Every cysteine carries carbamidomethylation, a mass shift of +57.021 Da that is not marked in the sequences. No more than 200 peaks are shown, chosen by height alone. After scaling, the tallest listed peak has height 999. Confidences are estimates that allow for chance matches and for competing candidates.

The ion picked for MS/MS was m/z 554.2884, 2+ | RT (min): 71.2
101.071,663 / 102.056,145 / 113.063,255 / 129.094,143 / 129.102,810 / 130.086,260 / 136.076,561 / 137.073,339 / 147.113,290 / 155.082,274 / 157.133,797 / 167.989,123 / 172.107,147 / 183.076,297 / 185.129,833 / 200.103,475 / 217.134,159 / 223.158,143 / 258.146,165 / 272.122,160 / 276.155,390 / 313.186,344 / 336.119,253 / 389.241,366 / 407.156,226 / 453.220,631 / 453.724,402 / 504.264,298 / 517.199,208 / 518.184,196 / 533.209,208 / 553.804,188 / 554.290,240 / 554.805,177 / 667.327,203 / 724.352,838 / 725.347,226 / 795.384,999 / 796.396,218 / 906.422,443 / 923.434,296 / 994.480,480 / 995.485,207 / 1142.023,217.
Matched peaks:
  147.113 y1 +K
  276.155 y2 +E
  389.241 y3 +I
  504.264 y4 +D
  667.327 y5 +Y
  724.352 y6 +G
  795.384 y7 +A
  923.434 y8 +Q
  994.480 y9 +A
  185.129 b2 +IA
  313.186 b3 +Q
  129.102 y1-H2O
  130.086 y1-NH3
  258.146 y2-H2O
  906.422 y8-NH3
  453.220 y8-H2O(2+)
  157.133 a2
  172.107 internal AQ-CO
  200.103 internal AQ
  336.119 internal GYD
  407.156 internal AGYD
  101.071 imm(Q)
  102.056 imm(E)
  136.076 imm(Y)
  453.724 y8-H2O(2+) 13C
  995.485 y9 13C
Proposed sequence: IAQAGYDIEK (prob. 99%)
Chemical formula: C49H78N12O17
Bonds covered: 9 of 9
From protein: Uncharacterized protein (LOC112285932, A0A2K1K6D3)
Residues: 1385-1394
Protein's organism: Physcomitrium patens
Residues the ladder does not order: none

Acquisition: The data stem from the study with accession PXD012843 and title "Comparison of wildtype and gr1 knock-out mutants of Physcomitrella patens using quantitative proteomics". The sample derives from Physcomitrium patens. The sample: material: protonema; treatment: low light; mixed genotypes: wild type background (plastid roGFP2 sensor line) and gr1 knockout. The protease here was trypsin. Precursors were fragmented using HCD; instrument: Q Exactive.